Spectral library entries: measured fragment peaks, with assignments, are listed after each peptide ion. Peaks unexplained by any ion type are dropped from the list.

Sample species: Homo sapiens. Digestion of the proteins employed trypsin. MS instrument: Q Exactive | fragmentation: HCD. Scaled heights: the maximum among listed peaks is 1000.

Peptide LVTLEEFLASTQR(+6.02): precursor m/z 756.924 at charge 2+
mz 120.081 intensity 566 "Imm-F"
mz 157.134 intensity 271 "int. LA-28"
mz 181.139 intensity 269 "y1"
mz 185.129 intensity 236 "int. LA"
mz 185.165 intensity 981 "a2"
mz 187.145 intensity 612 "int. TL-28"
mz 201.124 intensity 193 "int. VT"
mz 213.160 intensity 846 "b2"
mz 215.139 intensity 331 "int. TL"
mz 296.198 intensity 460 "b3-18"
mz 314.207 intensity 458 "b3"
mz 344.180 intensity 169 "int. TLE"
mz 410.245 intensity 187 "y3"
mz 497.276 intensity 562 "y4"
mz 568.314 intensity 936 "y5"
mz 681.401 intensity 536 "y6"
mz 828.468 intensity 727 "y7"
mz 957.515 intensity 786 "y8"
mz 1086.554 intensity 1000 "y9"
mz 1199.629 intensity 511 "y10"
mz 1300.690 intensity 747 "y11"
Match confidence: confident

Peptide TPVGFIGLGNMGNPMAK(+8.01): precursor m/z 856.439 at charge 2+
mz 120.081 intensity 275 "Imm-F"
mz 155.127 intensity 159 "y1"
mz 169.134 intensity 245 "int. PV-28"
mz 171.113 intensity 440 "a2"
mz 197.129 intensity 176 "int. PV"
mz 199.108 intensity 408 "b2"
mz 226.165 intensity 329 "y2"
mz 254.150 intensity 375 "int. PVG"
mz 298.177 intensity 261 "b3"
mz 355.198 intensity 384 "b4"
mz 401.218 intensity 162 "int. PVGF"
mz 454.259 intensity 711 "y4"
mz 474.272 intensity 326 "a5"
mz 484.263 intensity 241 "b5-18"
mz 502.264 intensity 342 "b5"
mz 587.354 intensity 207 "a6"
mz 615.349 intensity 229 "b6"
mz 625.324 intensity 157 "y6"
mz 756.356 intensity 198 "y7"
mz 927.425 intensity 560 "y9"
mz 1097.530 intensity 1000 "y11"
mz 1210.613 intensity 542 "y12"
mz 1258.634 intensity 136 "b13"
mz 1414.707 intensity 363 "y14"
Match confidence: confident

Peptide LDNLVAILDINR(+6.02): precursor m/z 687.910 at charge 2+
mz 181.140 intensity 98 "y1"
mz 199.181 intensity 107 "int. IL-28"
mz 200.140 intensity 136 "int. NL-28"
mz 201.125 intensity 103 "a2"
mz 227.176 intensity 127 "int. IL"
mz 228.135 intensity 112 "int. NL"
mz 229.119 intensity 190 "b2"
mz 230.078 intensity 75 "int. DN"
mz 278.156 intensity 58 "y2-17"
mz 295.183 intensity 52 "y2"
mz 315.167 intensity 46 "a3"
mz 325.151 intensity 48 "b3-18"
mz 327.203 intensity 67 "int. NLV"
mz 343.162 intensity 626 "b3"
mz 408.268 intensity 226 "y3"
mz 428.252 intensity 162 "a4"
mz 442.233 intensity 61 "int. DNLV"
mz 456.247 intensity 147 "b4"
mz 523.295 intensity 146 "y4"
mz 555.313 intensity 47 "b5"
mz 636.378 intensity 290 "y5"
mz 749.466 intensity 279 "y6"
mz 820.501 intensity 1000 "y7"
mz 919.571 intensity 615 "y8"
mz 1032.657 intensity 79 "y9"
Match confidence: confident

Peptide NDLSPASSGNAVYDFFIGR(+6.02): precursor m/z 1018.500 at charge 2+
mz 141.103 intensity 134 "int. PA-28"
mz 169.098 intensity 200 "int. PA"
mz 181.140 intensity 117 "y1"
mz 201.124 intensity 191 "int. LS"
mz 202.083 intensity 151 "a2"
mz 230.078 intensity 803 "b2"
mz 238.122 intensity 83 "int. SPA-18"
mz 238.161 intensity 409 "y2"
mz 256.130 intensity 231 "int. SPA"
mz 315.167 intensity 142 "a3"
mz 325.152 intensity 182 "b3-18"
mz 326.134 intensity 163 "b3-17"
mz 343.162 intensity 863 "b3"
mz 351.245 intensity 168 "y3"
mz 412.184 intensity 175 "b4-18"
mz 413.167 intensity 96 "b4-17"
mz 430.195 intensity 380 "b4"
mz 498.314 intensity 229 "y4"
mz 645.383 intensity 563 "y5"
mz 760.412 intensity 215 "y6"
mz 795.399 intensity 131 "y15-17^2+"
mz 803.903 intensity 363 "y15^2+"
mz 804.406 intensity 503 "y15^2+ 13C"
mz 923.475 intensity 500 "y7"
mz 1022.544 intensity 312 "y8"
mz 1093.582 intensity 181 "y9"
mz 1207.624 intensity 105 "y10"
mz 1264.646 intensity 325 "y11"
mz 1351.677 intensity 309 "y12"
mz 1438.713 intensity 321 "y13"
mz 1439.711 intensity 322 "y13 13C"
mz 1509.754 intensity 118 "y14"
mz 1510.753 intensity 144 "y14 13C"
mz 1606.805 intensity 764 "y15"
mz 1607.803 intensity 1000 "y15 13C"
mz 1693.837 intensity 165 "y16"
mz 1694.835 intensity 239 "y16 13C"
Match confidence: confident

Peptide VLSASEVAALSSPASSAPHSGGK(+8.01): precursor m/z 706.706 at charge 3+
mz 110.072 intensity 215 "Imm-H"
mz 137.117 intensity 149 "y1-18"
mz 155.127 intensity 131 "y1"
mz 157.134 intensity 98 "int. AL-28"
mz 159.077 intensity 127 "int. SA"
mz 185.092 intensity 101 "int. SP"
mz 185.129 intensity 145 "int. AL"
mz 185.165 intensity 1000 "a2"
mz 213.161 intensity 482 "b2"
mz 242.151 intensity 116 "int. VAA"
mz 282.181 intensity 138 "b3-18"
mz 316.152 intensity 107 "int. SEV"
mz 353.220 intensity 87 "b4-18"
mz 502.257 intensity 280 "y11^2+"
mz 590.316 intensity 509 "y6"
mz 661.350 intensity 177 "y7"
mz 748.381 intensity 181 "y8"
mz 810.441 intensity 123 "b9-18"
mz 835.417 intensity 300 "y9"
mz 906.447 intensity 157 "y10"
mz 1003.512 intensity 771 "y11"
mz 1090.535 intensity 191 "y12"
mz 1177.573 intensity 437 "y13"
mz 1290.643 intensity 164 "y14"
mz 1361.683 intensity 132 "y15"
Match confidence: confident